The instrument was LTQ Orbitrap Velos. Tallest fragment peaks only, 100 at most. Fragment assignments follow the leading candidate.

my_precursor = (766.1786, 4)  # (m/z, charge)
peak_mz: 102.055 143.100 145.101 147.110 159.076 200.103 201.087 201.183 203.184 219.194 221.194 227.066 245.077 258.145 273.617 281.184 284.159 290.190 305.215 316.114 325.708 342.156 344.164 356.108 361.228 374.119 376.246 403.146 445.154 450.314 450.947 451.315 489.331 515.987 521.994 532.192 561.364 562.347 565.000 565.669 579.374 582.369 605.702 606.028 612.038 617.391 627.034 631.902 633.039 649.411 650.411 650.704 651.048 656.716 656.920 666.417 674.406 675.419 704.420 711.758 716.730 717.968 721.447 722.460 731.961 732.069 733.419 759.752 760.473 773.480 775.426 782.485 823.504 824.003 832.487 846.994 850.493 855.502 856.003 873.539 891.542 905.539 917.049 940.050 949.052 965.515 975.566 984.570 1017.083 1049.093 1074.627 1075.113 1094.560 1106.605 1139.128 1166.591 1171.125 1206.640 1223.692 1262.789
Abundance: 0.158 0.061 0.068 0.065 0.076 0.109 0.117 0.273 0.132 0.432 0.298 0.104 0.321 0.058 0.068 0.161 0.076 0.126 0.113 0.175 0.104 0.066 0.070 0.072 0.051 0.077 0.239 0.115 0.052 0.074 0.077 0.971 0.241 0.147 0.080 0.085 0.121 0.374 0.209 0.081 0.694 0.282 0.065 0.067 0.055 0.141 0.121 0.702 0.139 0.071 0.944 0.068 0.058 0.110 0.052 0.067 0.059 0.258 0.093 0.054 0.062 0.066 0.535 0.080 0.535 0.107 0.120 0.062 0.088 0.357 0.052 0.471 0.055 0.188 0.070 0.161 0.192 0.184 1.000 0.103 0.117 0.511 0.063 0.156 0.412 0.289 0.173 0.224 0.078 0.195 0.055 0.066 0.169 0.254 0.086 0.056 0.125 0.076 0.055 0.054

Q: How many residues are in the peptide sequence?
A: It has 21 residues.

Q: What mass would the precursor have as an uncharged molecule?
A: Taking the proton mass 1.00728 off the m/z and then multiplying by 4 gives 3060.685 Da.

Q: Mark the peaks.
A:
- b11++, 856.003
- y1, 451.315
- y3, 650.411
- b7++, 631.902
- y2, 579.374
- y4, 721.447
- b9++, 731.961
- b12++, 905.539
- b10++, 782.485
- b13++, 949.052
- y2-NH3, 562.347
- b10-H2O++, 773.480
- int. ED, 245.077
- y6, 965.515
- b6++, 582.369
- b8++, 675.419
- b16++, 1106.605
- b2, 489.331
- b1, 376.246
- b14++, 984.570
- b15++, 1049.093
- y5, 850.493
- int. AED, 316.114
- b14-H2O++, 975.566
- y7, 1094.560
- b11-H2O++, 846.994
- Imm-E, 102.055
- b13-H2O++, 940.050
- b3, 617.391
- y2++, 290.190
- b17++, 1171.125
- y2-H2O, 561.364
- int. AE, 201.087
- int. SAED, 403.146
- intact tag, 305.215
- int. AQ, 200.103
- int. ED-H2O, 227.066
- y3++, 325.708
- y4-NH3, 704.420
- y4 isotope, 722.460
- int. EDE, 374.119
- int. SA, 159.076
- b18++, 1206.640
- int. EDE-H2O, 356.108
- y5-H2O, 832.487
- b8-H2O++, 666.417
- b4, 674.406
- int. VSA, 258.145
- b7, 1262.789
- int. AEDE, 445.154
- y4++, 361.228

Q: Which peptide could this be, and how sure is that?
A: [+304.2054]-AIQGGK[+304.2054]VSLTM[+15.9949]VSAEDEAAQK[+304.2054] (0.99)

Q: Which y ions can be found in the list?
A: y1, y2, y3, y4, y5, y6 and y7.

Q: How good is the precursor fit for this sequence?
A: We calculate m/z 766.1796, so the error is -1.3 ppm.

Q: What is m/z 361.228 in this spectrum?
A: m/z 361.228 is labelled y4++, which refers to the last 4 residues (AAQK), charge 2+.

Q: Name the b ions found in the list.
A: b1, b2, b3, b4, b6, b7, b8, b9, b10, b11, b12, b13, b14, b15, b16, b17 and b18.